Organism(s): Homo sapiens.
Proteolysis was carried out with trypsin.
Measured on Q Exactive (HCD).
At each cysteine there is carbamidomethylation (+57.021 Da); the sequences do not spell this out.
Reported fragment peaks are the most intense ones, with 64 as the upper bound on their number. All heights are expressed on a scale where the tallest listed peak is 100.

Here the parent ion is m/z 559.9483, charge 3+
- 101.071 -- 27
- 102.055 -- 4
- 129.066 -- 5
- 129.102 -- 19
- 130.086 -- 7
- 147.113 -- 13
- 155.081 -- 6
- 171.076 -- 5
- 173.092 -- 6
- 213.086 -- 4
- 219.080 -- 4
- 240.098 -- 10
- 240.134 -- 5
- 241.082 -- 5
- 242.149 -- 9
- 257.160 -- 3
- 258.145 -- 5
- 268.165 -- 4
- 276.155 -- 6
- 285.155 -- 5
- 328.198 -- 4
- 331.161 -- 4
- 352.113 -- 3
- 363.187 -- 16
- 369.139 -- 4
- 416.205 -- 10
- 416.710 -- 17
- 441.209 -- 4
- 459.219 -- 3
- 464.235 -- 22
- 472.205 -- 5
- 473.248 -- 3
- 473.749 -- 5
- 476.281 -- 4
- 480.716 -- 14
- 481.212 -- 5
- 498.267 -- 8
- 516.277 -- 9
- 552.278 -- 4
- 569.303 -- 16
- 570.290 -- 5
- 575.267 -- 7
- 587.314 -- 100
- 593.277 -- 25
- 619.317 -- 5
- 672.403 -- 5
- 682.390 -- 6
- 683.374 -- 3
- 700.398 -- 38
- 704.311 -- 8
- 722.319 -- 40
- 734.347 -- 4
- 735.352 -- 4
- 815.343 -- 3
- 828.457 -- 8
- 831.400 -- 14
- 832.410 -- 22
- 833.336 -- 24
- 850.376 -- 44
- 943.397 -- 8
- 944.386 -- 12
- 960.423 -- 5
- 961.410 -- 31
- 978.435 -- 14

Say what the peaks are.
* 587.314 = b6
* 850.376 = y7
* 722.319 = y6
* 700.398 = b7
* 961.410 = y8-NH3
* 101.071 = immonium Q
* 593.277 = y5
* 464.235 = y4
* 129.102 = y1-H2O
* 569.303 = b6-H2O
* 363.187 = y3
* 480.716 = y8-H2O++
* 978.435 = y8
* 147.113 = y1
* 242.149 = LQ internal
* 516.277 = b5
* 498.267 = b5-H2O
* 828.457 = b8
* 704.311 = y6-H2O
* 575.267 = y5-H2O
* 130.086 = y1-NH3
* 682.390 = b7-H2O
* 276.155 = y2
* 173.092 = y3-H2O++
* 481.212 = y8-NH3++
* 672.403 = a7
* 258.145 = y2-H2O
* 285.155 = b6-H2O++
* 960.423 = y8-H2O
* 240.134 = b2-NH3
* 570.290 = b6-NH3
* 102.055 = immonium E
* 328.198 = b3
* 331.161 = ATSA internal
* 257.160 = b2
* 683.374 = b7-NH3

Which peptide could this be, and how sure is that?
KQATSALQQEETSEK, probability 99%

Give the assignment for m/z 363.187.
At m/z 363.187 the ion is y3, which denotes the last 3 residues (SEK), charge 1+.

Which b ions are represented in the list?
b2, b3, b5, b6, b7 and b8.